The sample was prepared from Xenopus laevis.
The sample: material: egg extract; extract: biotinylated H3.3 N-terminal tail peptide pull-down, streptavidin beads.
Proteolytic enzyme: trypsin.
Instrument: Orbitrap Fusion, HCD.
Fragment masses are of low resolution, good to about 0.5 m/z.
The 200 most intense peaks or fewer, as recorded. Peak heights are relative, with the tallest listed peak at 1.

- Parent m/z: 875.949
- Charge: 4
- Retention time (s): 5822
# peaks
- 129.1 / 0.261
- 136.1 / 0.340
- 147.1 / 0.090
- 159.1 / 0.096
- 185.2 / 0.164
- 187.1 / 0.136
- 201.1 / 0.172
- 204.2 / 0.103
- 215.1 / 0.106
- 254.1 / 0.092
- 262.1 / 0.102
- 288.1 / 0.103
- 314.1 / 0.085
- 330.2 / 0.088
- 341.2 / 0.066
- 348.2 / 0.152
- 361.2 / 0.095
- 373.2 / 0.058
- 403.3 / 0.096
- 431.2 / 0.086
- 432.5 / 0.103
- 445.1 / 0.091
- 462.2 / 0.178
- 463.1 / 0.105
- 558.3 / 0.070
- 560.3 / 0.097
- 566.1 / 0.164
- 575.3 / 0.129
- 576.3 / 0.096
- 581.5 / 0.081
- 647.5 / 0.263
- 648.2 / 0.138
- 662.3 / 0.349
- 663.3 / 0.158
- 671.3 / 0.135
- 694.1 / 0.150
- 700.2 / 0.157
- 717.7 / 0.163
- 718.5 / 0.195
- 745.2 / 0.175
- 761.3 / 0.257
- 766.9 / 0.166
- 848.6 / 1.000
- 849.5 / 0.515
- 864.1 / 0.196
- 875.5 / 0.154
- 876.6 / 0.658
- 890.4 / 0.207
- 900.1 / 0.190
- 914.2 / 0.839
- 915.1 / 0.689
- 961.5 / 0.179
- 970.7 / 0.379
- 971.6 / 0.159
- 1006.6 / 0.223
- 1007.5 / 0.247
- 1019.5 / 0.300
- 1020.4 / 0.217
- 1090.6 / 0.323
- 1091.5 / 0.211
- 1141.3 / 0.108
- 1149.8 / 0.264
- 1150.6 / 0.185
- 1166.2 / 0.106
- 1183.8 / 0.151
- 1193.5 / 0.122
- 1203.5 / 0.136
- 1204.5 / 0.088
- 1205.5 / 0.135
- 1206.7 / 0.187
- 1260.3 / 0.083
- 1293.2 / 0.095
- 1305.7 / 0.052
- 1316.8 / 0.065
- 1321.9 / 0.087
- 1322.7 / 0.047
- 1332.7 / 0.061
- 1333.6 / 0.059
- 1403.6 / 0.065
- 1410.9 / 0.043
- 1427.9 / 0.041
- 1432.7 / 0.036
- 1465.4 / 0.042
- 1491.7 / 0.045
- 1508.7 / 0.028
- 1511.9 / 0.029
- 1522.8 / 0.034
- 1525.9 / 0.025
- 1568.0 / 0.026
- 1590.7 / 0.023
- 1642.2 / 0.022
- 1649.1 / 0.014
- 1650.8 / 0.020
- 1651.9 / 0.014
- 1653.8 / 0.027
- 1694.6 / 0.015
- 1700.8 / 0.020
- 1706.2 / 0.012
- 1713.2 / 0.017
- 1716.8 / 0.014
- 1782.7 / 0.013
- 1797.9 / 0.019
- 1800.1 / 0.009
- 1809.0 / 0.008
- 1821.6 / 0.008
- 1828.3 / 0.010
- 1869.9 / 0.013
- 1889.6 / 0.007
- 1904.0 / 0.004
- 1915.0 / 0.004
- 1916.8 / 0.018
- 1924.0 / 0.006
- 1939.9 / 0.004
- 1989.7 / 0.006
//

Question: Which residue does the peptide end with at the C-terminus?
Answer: K = lysine.

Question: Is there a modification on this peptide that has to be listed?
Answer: None to report.

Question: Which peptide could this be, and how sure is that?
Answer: TIGTKPVAHIDQFTADMLASAELAEEVSLNGSGK (confident)

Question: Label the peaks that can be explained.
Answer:
y1-H2O 129.1
y1 147.1
y2 204.2
b2 215.1
b3-H2O 254.1
y6 2+ 288.1
y4-H2O 330.2
y4 348.2
b4 373.2
y5-NH3 445.1
y5 462.2
y6-NH3 558.3
y6 575.3
b18 3+ 647.5
y7 662.3
y7 iso1 663.3
b19 3+ 671.3
b20 3+ 700.2
y8 761.3
b22 3+ 766.9
b16 2+ 848.6
y9 890.4
b17 2+ or b26 3+ 914.2
b18 2+ 970.7
y10 1019.5
y10 iso1 1020.4
y11 1090.6
y11 iso1 1091.5
b22 2+ 1149.8
y12 1203.5
y12 iso1 1204.5
y13 1332.7
y13 iso1 1333.6
y14 1403.6
b18 1939.9

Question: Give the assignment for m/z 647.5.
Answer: m/z 647.5 is identified as b18 3+, representing the first 18 residues (TIGTKPVAHIDQFTADML), charge 3+.

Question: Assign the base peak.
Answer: Identity of m/z 848.6: b16 2+ - the first 16 residues (TIGTKPVAHIDQFTAD), charge 2+.